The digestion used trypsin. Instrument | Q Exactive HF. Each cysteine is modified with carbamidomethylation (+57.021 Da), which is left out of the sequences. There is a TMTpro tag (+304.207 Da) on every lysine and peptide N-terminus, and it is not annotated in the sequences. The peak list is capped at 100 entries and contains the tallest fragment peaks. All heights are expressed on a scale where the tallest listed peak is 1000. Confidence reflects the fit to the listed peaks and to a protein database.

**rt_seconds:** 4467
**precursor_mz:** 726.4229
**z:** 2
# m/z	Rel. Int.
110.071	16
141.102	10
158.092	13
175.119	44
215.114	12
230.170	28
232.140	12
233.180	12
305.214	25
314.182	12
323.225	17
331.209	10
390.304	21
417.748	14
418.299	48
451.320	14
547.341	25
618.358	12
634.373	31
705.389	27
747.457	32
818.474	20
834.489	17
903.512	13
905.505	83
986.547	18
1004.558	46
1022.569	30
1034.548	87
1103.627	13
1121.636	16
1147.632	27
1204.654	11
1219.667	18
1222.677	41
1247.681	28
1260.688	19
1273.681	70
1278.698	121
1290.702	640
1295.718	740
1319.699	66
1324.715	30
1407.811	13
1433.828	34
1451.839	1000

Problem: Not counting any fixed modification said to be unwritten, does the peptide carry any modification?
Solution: No.

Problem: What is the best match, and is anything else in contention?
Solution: LESISSTVVGR
ID confidence: 99%
Alternatives: none

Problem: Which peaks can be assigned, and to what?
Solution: 175.12 is y(1); 232.14 is y(2); 331.21 is y(3); 618.36 is y(6); 705.39 is y(7); 818.47 is y(8); 905.51 is y(9); 1034.55 is y(10); 418.30 is b(1); 547.34 is b(2); 634.37 is b(3); 747.46 is b(4); 834.49 is b(5); 1022.57 is b(7); 1121.64 is b(8); 158.09 is y(1)-NH3; 215.11 is y(2)-NH3; 314.18 is y(3)-NH3; 903.51 is b(6)-H2O; 1004.56 is b(7)-H2O; 1103.63 is b(8)-H2O; 390.30 is a(1); 1451.84 is p; 305.21 is whole tag